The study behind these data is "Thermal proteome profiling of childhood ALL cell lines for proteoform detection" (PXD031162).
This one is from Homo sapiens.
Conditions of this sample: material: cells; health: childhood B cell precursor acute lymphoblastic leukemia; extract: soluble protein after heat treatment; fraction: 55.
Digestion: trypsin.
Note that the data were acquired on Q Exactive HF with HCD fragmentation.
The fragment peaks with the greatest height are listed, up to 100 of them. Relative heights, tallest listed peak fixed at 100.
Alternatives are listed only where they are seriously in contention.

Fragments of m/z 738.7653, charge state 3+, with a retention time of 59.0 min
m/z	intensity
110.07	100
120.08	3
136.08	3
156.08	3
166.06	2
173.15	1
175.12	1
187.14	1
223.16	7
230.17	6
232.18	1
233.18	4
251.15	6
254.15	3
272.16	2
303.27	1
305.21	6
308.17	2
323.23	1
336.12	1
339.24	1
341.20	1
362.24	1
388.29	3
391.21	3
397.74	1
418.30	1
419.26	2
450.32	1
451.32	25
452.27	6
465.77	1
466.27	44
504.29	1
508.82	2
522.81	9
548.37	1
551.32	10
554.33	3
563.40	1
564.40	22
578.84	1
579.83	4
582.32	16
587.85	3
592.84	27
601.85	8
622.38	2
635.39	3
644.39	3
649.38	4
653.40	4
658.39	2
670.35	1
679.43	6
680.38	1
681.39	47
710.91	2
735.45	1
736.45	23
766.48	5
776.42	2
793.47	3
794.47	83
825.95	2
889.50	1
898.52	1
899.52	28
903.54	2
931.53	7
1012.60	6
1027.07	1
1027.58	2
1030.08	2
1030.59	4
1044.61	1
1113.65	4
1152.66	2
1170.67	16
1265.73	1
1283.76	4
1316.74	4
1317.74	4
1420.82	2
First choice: [TMTpro]-GGYVLHIGTIYGDLK[TMTpro]
Confidence in the match: 99%
Modifications: a TMTpro tag on the N-terminus and a TMTpro tag on K15; Chemical formula: C91[13C]14H166N20[15N]4O27; Calculated mass: 2213.2705 Da; Error: +1.6 ppm; Matched intensity: 86%; Backbone bonds with an ion: 14 of 14; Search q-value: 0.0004; Observed mass: 2213.274 Da; Order not fixed by the main ion series: none
Fragment assignments: y1 +K[TMTpro] at 451.32, y2 +L at 564.40, y3 +D at 679.43, y4 +G at 736.45, y5 +Y at 899.52, y6 +I at 1012.60, y7 +T at 1113.65, y8 +G at 1170.67, y9 +I at 1283.76, y10 +H at 1420.82, y10²⁺ at 710.91, y13²⁺ +YVL at 898.52, b1 +[TMTpro]-G at 362.24, b2 +G at 419.26, b3 +Y at 582.32, b4 +V at 681.39, b5 +L at 794.47, b6 +H at 931.53, b6²⁺ at 466.27, b7 +I at 1044.61, b7²⁺ at 522.81, b8²⁺ +G at 551.32, b9²⁺ +T at 601.85, b10²⁺ +I at 658.39, b13²⁺ +YGD at 825.95, y8-H2O at 1152.66, b9-H2O²⁺ at 592.84, b10-H2O²⁺ at 649.38, a3 at 554.33, a4 at 653.40, a5 at 766.48, a6 at 903.54, int. LH-CO at 223.16, int. LH at 251.15, int. IGT-H2O at 254.15, int. IGT at 272.16, int. HIG at 308.17, int. YGD at 336.12, imm. H at 110.07, imm. Y at 136.08, whole tag at 305.21